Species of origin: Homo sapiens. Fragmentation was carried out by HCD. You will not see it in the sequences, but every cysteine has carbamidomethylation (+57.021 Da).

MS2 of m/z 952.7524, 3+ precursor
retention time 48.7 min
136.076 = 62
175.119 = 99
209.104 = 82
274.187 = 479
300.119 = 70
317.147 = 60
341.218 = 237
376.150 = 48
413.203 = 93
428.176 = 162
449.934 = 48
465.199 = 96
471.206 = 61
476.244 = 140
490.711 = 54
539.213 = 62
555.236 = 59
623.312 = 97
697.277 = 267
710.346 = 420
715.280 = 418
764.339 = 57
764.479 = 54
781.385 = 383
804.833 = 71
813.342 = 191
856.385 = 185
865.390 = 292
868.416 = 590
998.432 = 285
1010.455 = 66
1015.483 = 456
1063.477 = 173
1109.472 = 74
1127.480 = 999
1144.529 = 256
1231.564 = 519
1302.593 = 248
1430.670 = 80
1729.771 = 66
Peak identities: y1 = 175.119, b2 = 209.104, y2 = 274.187, internal-PSD = 300.119, internal-PSVE = 413.203, internal-PSDQ = 428.176, y4 = 476.244, b10-H2O^2 = 490.711, b11-H2O^2 = 555.236, y5 = 623.312, b7-H2O = 697.277, y6 = 710.346, b7 = 715.280, y14-H2O^2 = 764.339, y7 = 781.385, b16-NH3^2 = 804.833, b16^2 = 813.342, y16-H2O^2 = 856.385, y16^2 = 865.390, y8 = 868.416, b10 = 998.432, y9 = 1015.483, b11-CH4SO = 1063.477, b11-H2O = 1109.472, b11 = 1127.480, y10 = 1144.529, y11 = 1231.564, y12 = 1302.593, y13 = 1430.670, y16 = 1729.771
Suggested sequence: AHSGM[Oxidation]NTPSVEPSDQASEFSASFSDVR, probability 99%
Formula: C118H178N34O47S; Mass error: +1.7 ppm; Share of listed intensity explained: 90%; Cleavages seen: 16 of 26; Protein: Lariat debranching enzyme (DBR1, Q9UK59); Position in protein: 443-469; Organism: Homo sapiens